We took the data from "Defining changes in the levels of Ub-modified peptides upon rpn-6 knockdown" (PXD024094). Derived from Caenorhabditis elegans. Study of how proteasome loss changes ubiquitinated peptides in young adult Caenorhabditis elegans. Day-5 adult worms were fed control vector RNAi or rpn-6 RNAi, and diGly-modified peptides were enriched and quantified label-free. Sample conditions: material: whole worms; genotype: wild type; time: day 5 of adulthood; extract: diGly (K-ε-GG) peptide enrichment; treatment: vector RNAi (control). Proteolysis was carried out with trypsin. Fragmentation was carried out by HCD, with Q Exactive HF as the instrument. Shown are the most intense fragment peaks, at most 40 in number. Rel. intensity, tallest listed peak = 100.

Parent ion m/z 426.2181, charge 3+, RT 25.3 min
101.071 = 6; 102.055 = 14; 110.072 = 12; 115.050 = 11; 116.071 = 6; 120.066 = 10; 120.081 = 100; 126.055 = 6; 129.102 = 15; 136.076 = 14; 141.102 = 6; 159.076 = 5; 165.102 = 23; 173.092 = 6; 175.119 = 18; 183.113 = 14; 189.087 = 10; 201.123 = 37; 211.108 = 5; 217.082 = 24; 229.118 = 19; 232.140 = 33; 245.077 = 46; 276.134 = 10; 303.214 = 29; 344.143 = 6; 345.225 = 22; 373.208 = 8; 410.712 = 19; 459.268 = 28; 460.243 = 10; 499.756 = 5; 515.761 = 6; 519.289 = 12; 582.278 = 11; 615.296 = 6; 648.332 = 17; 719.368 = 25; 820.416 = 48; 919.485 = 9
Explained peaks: imm(E) (102.06); y1 (175.12); a2 (201.12); b2-H2O (211.11); b2 (229.12); y2 (303.21); internal-DEV (344.14); y7^2 (410.71); y8^2 (460.24); y9-H2O^2 (515.76); y4 (519.29); y10^2 (582.28); y5 (648.33); y6 (719.37); y7 (820.42); y8 (919.49)
Potential peptides:
#1 IDEVTAETDKR - 0.99
PTMs: none
Chemical formula: C52H89N15O22
Monoisotopic mass: 1275.6307 Da
Mass error: +1.4 ppm
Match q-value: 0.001
Measured neutral mass: 1275.632 Da
Order not fixed by the main ion series: T8-D9